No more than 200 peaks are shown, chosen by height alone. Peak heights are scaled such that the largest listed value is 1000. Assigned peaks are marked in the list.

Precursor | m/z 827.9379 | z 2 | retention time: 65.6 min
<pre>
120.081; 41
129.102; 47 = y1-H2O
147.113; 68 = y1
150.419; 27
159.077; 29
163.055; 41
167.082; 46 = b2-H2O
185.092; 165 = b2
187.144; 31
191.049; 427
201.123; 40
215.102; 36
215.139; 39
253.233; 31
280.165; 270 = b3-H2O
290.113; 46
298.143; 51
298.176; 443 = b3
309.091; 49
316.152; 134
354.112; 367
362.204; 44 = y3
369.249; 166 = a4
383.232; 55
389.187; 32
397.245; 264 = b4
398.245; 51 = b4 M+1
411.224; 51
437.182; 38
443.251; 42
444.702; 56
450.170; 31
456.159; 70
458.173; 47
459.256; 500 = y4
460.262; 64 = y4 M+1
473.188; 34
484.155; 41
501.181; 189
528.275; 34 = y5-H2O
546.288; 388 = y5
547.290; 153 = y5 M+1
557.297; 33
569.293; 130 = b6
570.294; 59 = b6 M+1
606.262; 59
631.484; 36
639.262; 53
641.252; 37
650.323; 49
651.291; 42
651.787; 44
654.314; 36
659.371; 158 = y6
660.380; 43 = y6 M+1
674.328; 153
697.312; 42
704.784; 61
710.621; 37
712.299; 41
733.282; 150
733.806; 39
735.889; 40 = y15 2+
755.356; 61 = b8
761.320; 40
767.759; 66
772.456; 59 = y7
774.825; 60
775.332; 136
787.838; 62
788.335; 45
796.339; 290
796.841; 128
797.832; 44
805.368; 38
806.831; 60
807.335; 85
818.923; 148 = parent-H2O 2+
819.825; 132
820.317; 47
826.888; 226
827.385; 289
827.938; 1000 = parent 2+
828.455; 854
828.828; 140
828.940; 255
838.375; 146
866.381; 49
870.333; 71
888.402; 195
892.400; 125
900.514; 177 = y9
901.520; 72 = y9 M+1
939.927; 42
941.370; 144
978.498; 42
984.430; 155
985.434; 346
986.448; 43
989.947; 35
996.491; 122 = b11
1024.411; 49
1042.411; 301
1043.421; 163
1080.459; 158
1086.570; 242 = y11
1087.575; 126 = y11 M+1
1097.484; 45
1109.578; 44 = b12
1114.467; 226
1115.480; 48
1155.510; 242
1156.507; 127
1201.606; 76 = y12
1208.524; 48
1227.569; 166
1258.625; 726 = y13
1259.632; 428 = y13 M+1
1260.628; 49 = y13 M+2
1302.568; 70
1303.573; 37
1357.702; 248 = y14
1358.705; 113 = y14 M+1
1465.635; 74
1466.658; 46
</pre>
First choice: PSLVGDGEGAILSPSQK
P(correct): 99%
Modified residues: none
Theoretical neutral mass: 1653.8574 Da
Explained intensity: 43%
Measured neutral mass: 1653.861 Da

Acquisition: The sample is from Homo sapiens. Experimental condition: strain: U2OS; extract: His10-SUMO-2 conjugate purification (denaturing). Protease: trypsin. How were the ions fragmented? By HCD.